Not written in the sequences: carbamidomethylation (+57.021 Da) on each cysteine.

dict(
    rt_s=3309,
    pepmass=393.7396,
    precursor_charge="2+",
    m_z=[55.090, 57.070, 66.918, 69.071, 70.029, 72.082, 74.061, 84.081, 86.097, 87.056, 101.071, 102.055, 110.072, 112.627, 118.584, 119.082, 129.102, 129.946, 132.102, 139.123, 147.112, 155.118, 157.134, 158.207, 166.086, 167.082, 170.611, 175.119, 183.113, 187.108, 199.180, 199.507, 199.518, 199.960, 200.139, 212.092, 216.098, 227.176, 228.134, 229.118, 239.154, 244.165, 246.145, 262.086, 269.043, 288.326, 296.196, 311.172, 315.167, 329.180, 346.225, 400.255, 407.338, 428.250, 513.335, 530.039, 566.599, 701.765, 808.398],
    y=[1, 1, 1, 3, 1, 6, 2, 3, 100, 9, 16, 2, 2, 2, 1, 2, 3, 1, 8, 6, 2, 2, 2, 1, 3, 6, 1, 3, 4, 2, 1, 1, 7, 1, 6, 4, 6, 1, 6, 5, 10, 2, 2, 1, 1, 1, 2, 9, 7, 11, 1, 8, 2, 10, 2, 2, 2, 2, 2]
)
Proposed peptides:
  LSQVINI	moderate, 75%
  ISQVINL	very low, 15%
Neutral mass: 785.465 Da
Marked peaks for the leading candidate: imm L/I = 86.10; imm Q = 101.07; b_3+ = 329.18; b_4+ = 428.25; imm N = 87.06; b_3-H2O+ = 311.17; y_1+ = 132.10; a_4+ = 400.26; SQV internal = 315.17; SQ internal = 216.10; y_2-H2O+ = 228.13; imm V = 72.08; y_2-NH3+ = 229.12; b_2-H2O+ = 183.11; y_2+ = 246.15

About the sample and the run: The sample material stems from Schistosoma mansoni. Enzyme used for proteolysis: trypsin.